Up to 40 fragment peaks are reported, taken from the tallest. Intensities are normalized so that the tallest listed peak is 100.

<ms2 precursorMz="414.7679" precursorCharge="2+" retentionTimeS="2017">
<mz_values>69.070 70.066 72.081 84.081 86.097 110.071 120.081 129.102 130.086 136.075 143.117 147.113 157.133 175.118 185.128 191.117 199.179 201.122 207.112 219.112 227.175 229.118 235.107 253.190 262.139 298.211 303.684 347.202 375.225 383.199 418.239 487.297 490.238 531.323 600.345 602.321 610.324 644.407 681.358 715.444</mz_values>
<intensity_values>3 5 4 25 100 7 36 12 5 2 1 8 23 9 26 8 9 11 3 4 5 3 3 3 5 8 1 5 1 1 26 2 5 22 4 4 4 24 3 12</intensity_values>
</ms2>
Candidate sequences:
- IAIVGK(carb)GK	likely, 75%
- other	long shot, 25%
Precursor neutral mass: 827.521 Da
Labelled peaks: immonium L/I (86.097), b2 (185.128), immonium K-NH3 (84.081), y6 (644.407), a2 (157.133), y5 (531.323), y1-H2O (129.102), y7 (715.444), y1 (147.113), b3 (298.211), y1-NH3 (130.086), immonium V (72.081)

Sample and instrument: Source species: Burkholderia sp. H5.7(2011). Conditions of this sample: strain: SRS-46; genome: SAMN08567954; material: cells; treatment: untreated (no uranium); dose: 0 µM uranium; time: 1 day; medium: 4 M medium with 0.04% yeast extract. The peptides come from proteins digested with trypsin. The peptides were measured on Q Exactive.